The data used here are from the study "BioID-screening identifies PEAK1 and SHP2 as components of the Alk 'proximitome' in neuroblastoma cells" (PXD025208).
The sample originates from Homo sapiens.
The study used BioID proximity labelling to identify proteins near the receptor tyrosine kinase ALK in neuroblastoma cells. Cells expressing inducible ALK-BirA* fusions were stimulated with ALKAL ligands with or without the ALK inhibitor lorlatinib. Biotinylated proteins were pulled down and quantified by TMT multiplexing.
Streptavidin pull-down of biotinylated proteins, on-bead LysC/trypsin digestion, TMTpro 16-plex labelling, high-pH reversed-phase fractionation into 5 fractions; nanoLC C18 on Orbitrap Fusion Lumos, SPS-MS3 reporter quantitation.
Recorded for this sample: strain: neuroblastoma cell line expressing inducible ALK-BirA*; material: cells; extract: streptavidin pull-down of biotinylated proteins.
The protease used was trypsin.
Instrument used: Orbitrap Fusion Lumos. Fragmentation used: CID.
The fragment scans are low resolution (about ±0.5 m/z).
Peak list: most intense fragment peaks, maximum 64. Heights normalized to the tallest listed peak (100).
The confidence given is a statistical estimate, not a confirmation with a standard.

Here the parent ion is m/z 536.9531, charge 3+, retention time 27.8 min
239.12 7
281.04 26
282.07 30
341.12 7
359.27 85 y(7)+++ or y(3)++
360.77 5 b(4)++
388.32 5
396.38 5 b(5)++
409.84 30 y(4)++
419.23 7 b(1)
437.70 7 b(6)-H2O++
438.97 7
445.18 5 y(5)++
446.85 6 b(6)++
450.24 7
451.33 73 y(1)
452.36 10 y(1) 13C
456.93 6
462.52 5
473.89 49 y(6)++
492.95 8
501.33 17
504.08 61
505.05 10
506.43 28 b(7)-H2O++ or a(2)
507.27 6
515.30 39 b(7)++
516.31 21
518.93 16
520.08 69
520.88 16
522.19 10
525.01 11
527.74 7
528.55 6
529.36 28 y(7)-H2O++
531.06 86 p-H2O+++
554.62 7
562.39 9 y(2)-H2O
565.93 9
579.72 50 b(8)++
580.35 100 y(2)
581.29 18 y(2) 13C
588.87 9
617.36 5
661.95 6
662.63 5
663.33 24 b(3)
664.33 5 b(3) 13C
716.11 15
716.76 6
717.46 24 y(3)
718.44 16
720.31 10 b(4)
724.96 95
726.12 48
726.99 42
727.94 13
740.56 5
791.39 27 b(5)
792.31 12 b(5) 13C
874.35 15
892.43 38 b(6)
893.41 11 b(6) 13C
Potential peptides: {"[TMTpro]-NDEGATHEK[TMTpro]": "99%"}
PTMs: a TMTpro tag on the N-terminus and a TMTpro tag on K9; Theoretical neutral mass: 1607.8400 Da; Mass error: -1.6 ppm; Matched intensity: 55%; Bonds covered: 7 of 8